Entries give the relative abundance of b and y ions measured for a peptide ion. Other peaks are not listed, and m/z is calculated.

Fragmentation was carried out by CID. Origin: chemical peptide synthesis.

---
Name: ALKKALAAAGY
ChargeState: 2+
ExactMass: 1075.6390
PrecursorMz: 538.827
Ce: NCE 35
mzs: [182.08, 185.13, 239.10, 310.14, 313.22, 348.74, 381.18, 384.26, 419.78, 441.32, 446.77, 448.29, 452.21, 503.31, 512.36, 565.30, 625.44, 636.34, 696.48, 764.43, 767.51, 838.55, 892.53, 895.57]
intensities: [100, 15, 38, 29, 6, 6, 18, 15, 38, 12, 47, 62, 24, 15, 94, 12, 47, 6, 44, 32, 56, 44, 26, 21]
annotation: ["y1", "b2", "y2", "y3", "b3", "b7++", "y4", "b8++", "b9++", "b4", "y9++", "b10++", "y5", "y10++", "b5", "y6", "b6", "y7", "b7", "y8", "b8", "b9", "y9", "b10"]

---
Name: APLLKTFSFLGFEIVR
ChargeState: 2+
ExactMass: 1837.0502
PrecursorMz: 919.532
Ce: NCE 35
mzs: [282.18, 387.27, 395.27, 516.31, 523.36, 588.34, 624.41, 658.36, 661.88, 663.38, 720.40, 722.40, 726.40, 771.48, 778.95, 782.94, 832.48, 833.49, 835.49, 858.51, 884.01, 980.56, 1005.58, 1067.59, 1118.66, 1175.68, 1214.66, 1315.70, 1322.75, 1443.80, 1451.79, 1556.88, 1564.88, 1663.95, 1669.97]
intensities: [3, 5, 11, 6, 11, 12, 9, 2, 3, 8, 35, 15, 2, 15, 24, 3, 6, 24, 9, 12, 12, 23, 11, 41, 23, 9, 50, 100, 8, 24, 6, 11, 3, 8, 3]
annotation: ["b3", "y3", "b4", "y4", "b5", "b11++", "b6", "y11++", "b12++", "y5", "y6", "y12++", "b13++", "b7", "y13++", "b14++", "b15++", "y7", "y14++", "b8", "y15++", "y8", "b9", "y9", "b10", "b11", "y10", "y11", "b12", "y12", "b13", "y13", "b14", "b15", "y14"]

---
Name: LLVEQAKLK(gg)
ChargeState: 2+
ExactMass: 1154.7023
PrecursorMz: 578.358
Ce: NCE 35
mzs: [227.18, 261.16, 326.24, 351.22, 374.24, 415.74, 455.29, 465.27, 502.33, 521.82, 573.37, 654.38, 701.43, 782.48, 830.47, 895.56, 929.54]
intensities: [9, 6, 3, 2, 10, 1, 3, 100, 9, 8, 4, 5, 8, 3, 13, 9, 17]
annotation: ["b2", "y1", "b3", "y5++", "y2", "y6++", "b4", "y7++", "y3", "y8++", "y4", "b6", "y5", "b7", "y6", "b8", "y7"]

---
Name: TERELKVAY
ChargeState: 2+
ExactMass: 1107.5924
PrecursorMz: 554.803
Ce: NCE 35
mzs: [182.08, 231.10, 253.12, 352.19, 379.21, 387.20, 428.75, 439.76, 464.27, 480.28, 504.28, 516.24, 593.37, 629.33, 722.41, 757.42, 856.49, 878.51, 927.53]
intensities: [11, 2, 20, 3, 14, 3, 72, 18, 100, 6, 1, 9, 4, 28, 1, 47, 29, 1, 4]
annotation: ["y1", "b2", "y2", "y3", "b6++", "b3", "b7++", "y7++", "b8++", "y4", "y8++", "b4", "y5", "b5", "y6", "b6", "b7", "y7", "b8"]

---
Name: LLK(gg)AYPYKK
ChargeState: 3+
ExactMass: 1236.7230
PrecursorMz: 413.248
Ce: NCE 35
mzs: [147.11, 227.18, 235.16, 268.17, 270.68, 275.21, 349.70, 352.21, 385.22, 400.74, 438.27, 469.31, 506.28, 535.32, 540.35, 546.32, 562.83, 698.39, 703.41, 963.53]
intensities: [1, 14, 4, 31, 1, 2, 8, 15, 8, 7, 8, 5, 100, 77, 8, 2, 71, 3, 13, 1]
annotation: ["y1", "b2", "b3++", "y4++", "b4++", "y2", "y5++", "b5++", "y6++", "b6++", "y3", "b3", "y7++", "y4", "b4", "b8++", "y8++", "y5", "b5", "b7"]

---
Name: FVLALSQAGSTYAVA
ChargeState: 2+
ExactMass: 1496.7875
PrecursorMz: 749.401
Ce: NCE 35
mzs: [260.16, 360.23, 423.22, 431.27, 524.27, 544.35, 611.30, 631.38, 668.33, 739.36, 759.44, 830.48, 867.42, 887.50, 954.45, 974.53, 1067.54, 1075.58, 1138.57, 1238.64, 1309.68]
intensities: [6, 12, 6, 24, 12, 76, 29, 41, 71, 100, 24, 24, 24, 12, 76, 24, 18, 12, 18, 24, 82]
annotation: ["y3", "b3", "y4", "b4", "y5", "b5", "y6", "b6", "y7", "y8", "b7", "b8", "y9", "b9", "y10", "b10", "y11", "b11", "y12", "b12", "b13"]

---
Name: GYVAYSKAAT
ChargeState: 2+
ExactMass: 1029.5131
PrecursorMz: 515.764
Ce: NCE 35
mzs: [191.10, 221.09, 262.14, 320.16, 385.20, 390.23, 391.20, 405.72, 420.72, 456.23, 477.27, 487.25, 554.26, 640.33, 641.29, 711.37, 769.39, 810.44, 840.43, 911.46]
intensities: [5, 25, 2, 53, 2, 15, 51, 27, 2, 60, 44, 3, 32, 80, 37, 85, 11, 24, 22, 100]
annotation: ["y2", "b2", "y3", "b3", "b7++", "y4", "b4", "y8++", "b8++", "b9++", "y5", "y9++", "b5", "y6", "b6", "y7", "b7", "y8", "b8", "b9"]

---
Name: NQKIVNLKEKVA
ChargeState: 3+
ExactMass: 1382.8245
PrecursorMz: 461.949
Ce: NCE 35
mzs: [189.12, 242.65, 243.11, 287.68, 292.18, 317.22, 344.22, 349.20, 371.20, 401.25, 405.75, 446.26, 450.78, 469.79, 484.29, 507.32, 534.31, 571.37, 574.36, 583.36, 598.36, 635.40, 647.90, 687.44, 697.40, 801.48, 810.48, 900.55]
intensities: [4, 2, 9, 2, 2, 2, 4, 2, 3, 13, 9, 17, 100, 2, 4, 41, 7, 50, 8, 9, 18, 8, 8, 3, 4, 3, 2, 2]
annotation: ["y2", "b4++", "b2", "y5++", "b5++", "y3", "y6++", "b6++", "b3", "y7++", "b7++", "y4", "y8++", "b8++", "b4", "y9++", "b9++", "y10++", "y5", "b5", "b10++", "y11++", "b11++", "y6", "b6", "y7", "b7", "y8"]

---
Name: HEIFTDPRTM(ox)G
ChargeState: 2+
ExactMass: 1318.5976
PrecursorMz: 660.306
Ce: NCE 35
mzs: [267.11, 380.19, 480.22, 527.26, 577.28, 622.79, 628.31, 743.34, 793.35, 940.42, 1053.50, 1182.55]
intensities: [7, 5, 1, 3, 100, 1, 12, 78, 2, 7, 9, 2]
annotation: ["b2", "b3", "y4", "b4", "y5", "b10++", "b5", "b6", "y7", "y8", "y9", "y10"]

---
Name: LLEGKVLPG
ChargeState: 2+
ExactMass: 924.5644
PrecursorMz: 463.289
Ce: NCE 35
mzs: [173.09, 227.18, 286.18, 350.21, 356.22, 385.24, 406.75, 413.24, 425.77, 513.34, 541.33, 570.36, 640.40, 699.40, 753.49, 812.49]
intensities: [42, 41, 3, 2, 10, 1, 6, 2, 9, 1, 2, 23, 4, 100, 74, 3]
annotation: ["y2", "b2", "y3", "y7++", "b3", "y4", "y8++", "b4", "b8++", "y5", "b5", "y6", "b6", "y7", "b7", "y8"]

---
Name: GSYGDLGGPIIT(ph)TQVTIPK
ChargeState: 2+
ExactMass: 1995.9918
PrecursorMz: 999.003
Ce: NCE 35
mzs: [308.12, 357.25, 365.15, 458.30, 480.17, 540.79, 557.37, 593.26, 597.33, 645.86, 650.28, 674.37, 685.42, 702.88, 707.30, 759.42, 786.47, 804.35, 816.93, 845.44, 917.44, 926.98, 967.49, 970.49, 1030.52, 1080.57, 1193.65, 1211.53, 1290.71, 1312.58, 1347.73, 1404.75, 1440.64, 1517.83, 1539.71, 1632.86, 1640.76, 1689.88, 1753.84, 1852.95]
intensities: [1, 13, 3, 28, 7, 5, 19, 23, 5, 7, 14, 6, 16, 6, 25, 27, 21, 7, 7, 9, 24, 11, 100, 14, 35, 33, 18, 1, 51, 2, 41, 69, 4, 11, 10, 2, 4, 3, 34, 2]
annotation: ["b3", "y3", "b4", "y4", "b5", "y9++", "y5", "b6", "y10++", "y11++", "b7", "y12++", "y6", "y13++", "b8", "y14++", "y7", "b9", "y15++", "y16++", "b10", "y17++", "y8", "y18++", "b11", "y9", "y10", "b12", "y11", "b13", "y12", "y13", "b14", "y14", "b15", "y15", "b16", "y16", "b17", "y17"]

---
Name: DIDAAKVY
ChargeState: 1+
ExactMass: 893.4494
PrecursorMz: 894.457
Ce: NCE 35
mzs: [344.15, 409.24, 415.18, 480.28, 486.22, 551.32, 614.31, 666.35, 713.38, 779.43]
intensities: [5, 7, 7, 3, 34, 4, 14, 2, 100, 5]
annotation: ["b3", "y3", "b4", "y4", "b5", "y5", "b6", "y6", "b7", "y7"]